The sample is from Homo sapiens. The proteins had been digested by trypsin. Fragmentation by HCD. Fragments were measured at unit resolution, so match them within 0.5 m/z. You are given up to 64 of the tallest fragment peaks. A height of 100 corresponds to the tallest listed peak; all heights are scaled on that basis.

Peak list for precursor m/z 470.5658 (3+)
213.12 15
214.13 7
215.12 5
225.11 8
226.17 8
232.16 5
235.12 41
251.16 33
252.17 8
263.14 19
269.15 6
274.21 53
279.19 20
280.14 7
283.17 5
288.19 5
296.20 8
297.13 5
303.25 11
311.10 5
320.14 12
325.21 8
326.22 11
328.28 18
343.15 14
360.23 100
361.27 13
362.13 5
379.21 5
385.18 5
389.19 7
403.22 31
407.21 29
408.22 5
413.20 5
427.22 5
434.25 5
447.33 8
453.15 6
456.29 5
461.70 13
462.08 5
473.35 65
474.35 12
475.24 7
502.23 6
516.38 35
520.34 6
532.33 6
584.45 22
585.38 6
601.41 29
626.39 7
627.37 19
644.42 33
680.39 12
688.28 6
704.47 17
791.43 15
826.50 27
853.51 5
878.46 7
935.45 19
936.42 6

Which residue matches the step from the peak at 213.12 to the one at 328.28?
The peaks are 115.16 apart, matching aspartate (D) with residue mass 115.03.

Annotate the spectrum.
* 303.25 = y2 +QR
* 360.23 = y3 +G
* 473.35 = y4 +L
* 601.41 = y5 +Q
* 704.47 = y6 +C
* 791.43 = y7 +S
* 878.46 = y8 +S
* 935.45 = y9 +G
* 213.12 = b2 +IV
* 328.28 = b3 +D
* 532.33 = b5 +FG
* 343.15 = y3-NH3
* 456.29 = y4-NH3
* 584.45 = y5-NH3
* 447.33 = a4
* 361.27 = y3 iso1
* 474.35 = y4 iso1
* 585.38 = y5-NH3 iso1
* 936.42 = y9 iso1

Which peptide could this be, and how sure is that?
1. IVDFGSSCQLGQR (0.99)